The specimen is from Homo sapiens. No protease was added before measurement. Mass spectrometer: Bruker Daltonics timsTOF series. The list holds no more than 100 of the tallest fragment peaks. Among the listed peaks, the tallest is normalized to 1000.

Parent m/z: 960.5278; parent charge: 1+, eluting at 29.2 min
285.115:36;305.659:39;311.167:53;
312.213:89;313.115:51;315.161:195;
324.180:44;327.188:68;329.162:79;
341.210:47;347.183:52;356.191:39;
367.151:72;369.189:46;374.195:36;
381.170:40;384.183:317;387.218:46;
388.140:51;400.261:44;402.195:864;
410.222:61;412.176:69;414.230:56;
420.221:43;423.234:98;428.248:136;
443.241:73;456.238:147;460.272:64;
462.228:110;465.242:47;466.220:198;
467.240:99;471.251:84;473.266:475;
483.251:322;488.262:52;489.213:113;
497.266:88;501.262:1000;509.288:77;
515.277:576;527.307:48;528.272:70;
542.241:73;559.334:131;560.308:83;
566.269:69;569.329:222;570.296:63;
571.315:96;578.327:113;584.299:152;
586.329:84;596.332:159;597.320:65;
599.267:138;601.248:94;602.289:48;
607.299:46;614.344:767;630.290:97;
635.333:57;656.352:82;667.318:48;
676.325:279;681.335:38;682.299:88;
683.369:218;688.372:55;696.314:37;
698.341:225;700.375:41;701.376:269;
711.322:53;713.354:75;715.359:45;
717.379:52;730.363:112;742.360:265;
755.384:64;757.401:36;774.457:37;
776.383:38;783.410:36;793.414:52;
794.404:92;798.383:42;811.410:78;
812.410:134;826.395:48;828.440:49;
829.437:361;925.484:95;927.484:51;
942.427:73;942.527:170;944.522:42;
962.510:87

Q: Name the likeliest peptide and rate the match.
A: VSSQVISQL
Match confidence: 0.95

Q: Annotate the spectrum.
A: 315.16 -> internal SQV; 341.21 -> internal QVI; 374.20 -> a4; 384.18 -> b4-H2O; 402.20 -> b4; 428.25 -> internal SQVI; 443.24 -> y4-NH3; 460.27 -> y4; 473.27 -> a5; 483.25 -> b5-H2O; 501.26 -> b5; 559.33 -> y5; 596.33 -> b6-H2O; 597.32 -> b6-NH3; 614.34 -> b6; 683.37 -> b7-H2O; 701.38 -> b7; 757.40 -> y7-NH3; 812.41 -> b8-NH3; 829.44 -> b8